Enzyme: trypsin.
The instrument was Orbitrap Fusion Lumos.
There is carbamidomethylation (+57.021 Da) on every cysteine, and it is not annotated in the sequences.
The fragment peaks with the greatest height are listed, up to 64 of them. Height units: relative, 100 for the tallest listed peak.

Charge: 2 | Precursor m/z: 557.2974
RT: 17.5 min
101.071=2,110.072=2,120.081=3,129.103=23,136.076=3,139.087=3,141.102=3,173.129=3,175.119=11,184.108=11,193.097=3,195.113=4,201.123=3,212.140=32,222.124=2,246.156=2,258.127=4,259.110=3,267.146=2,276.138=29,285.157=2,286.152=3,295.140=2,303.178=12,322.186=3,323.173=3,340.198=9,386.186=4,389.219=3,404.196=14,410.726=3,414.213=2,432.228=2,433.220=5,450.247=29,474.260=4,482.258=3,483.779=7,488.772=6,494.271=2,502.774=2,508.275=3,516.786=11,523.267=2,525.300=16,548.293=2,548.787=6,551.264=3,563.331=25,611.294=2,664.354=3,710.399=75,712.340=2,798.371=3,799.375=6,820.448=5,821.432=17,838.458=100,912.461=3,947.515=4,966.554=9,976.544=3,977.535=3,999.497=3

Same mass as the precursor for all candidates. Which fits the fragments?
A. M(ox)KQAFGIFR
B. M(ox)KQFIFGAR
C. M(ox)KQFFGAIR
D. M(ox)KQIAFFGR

(B)
b and y ions with a match: 8 for A, 13 for B, 9 for C and 7 for D.

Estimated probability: 99%
Annotation: 101.07 [imm(Q)] | 120.08 [imm(F)] | 175.12 [y1] | 212.14 [b2-CH4SO] | 246.16 [y2] | 258.13 [b2-H2O] | 259.11 [b2-NH3] | 276.14 [b2] | 286.15 [y3-NH3] | 303.18 [y3] | 340.20 [b3-CH4SO] | 386.19 [b3-H2O] | 389.22 [internal QFI] | 404.20 [b3] | 433.22 [y4-NH3] | 450.25 [y4] | 483.78 [y8^2] | 523.27 [a4] | 525.30 [parent-CH4SO^2] | 548.29 [parent-H2O^2] | 548.79 [parent-NH3^2] | 551.26 [b4] | 563.33 [y5] | 664.35 [b5] | 710.40 [y6] | 821.43 [y7-NH3] | 838.46 [y7] | 966.55 [y8]